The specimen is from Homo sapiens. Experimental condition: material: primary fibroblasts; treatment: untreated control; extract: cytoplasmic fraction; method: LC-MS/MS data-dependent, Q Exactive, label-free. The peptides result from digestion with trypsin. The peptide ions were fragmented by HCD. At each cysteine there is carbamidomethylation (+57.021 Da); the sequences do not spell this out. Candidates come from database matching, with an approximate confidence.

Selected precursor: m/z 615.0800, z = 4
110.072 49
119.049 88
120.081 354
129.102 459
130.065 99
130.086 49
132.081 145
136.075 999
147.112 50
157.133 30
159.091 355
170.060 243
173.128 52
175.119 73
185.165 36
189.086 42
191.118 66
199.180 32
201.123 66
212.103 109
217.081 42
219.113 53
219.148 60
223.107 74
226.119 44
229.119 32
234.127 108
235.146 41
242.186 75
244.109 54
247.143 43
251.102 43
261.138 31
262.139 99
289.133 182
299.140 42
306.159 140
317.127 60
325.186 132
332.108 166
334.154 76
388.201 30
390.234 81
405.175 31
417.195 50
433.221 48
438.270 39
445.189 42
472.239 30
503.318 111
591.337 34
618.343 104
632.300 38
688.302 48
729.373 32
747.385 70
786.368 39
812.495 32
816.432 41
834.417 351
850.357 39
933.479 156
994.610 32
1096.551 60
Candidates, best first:
1. WFVLKPNIISYYVSEDLKDK	secure
Modifications: none; Error: -3.4 ppm; Share of listed intensity explained: 72%; Cleavages seen: 11 of 19; Protein match: Switch-associated protein 70 (SWAP70, Q9UH65); Position in protein: 231-250; Stretches of unproven order: W1-F2, L4-Y11
Peak annotations: y1 (147.112); y2 (262.139); y3 (390.234); y4 (503.318); y5 (618.343); y6 (747.385); y7 (834.417); y8 (933.479); y9 (1096.551); b2 (334.154); b3 (433.221); y1-H2O (129.102); y1-NH3 (130.086); y6-H2O (729.373); b10-NH3++ (591.337); a2 (306.159); internal IS-CO (173.128); internal SE-CO (189.086); internal IS (201.123); internal PN (212.103); internal SE (217.081); internal FV-CO (219.148); internal SY-CO (223.107); internal DL (229.119); internal LK (242.186); internal FV (247.143); internal SY (251.102); internal PNI (325.186); internal SED (332.108); internal PNII (438.270); internal SEDL (445.189); internal DLKD (472.239); imm F (120.081); imm Y (136.075); imm W (159.091)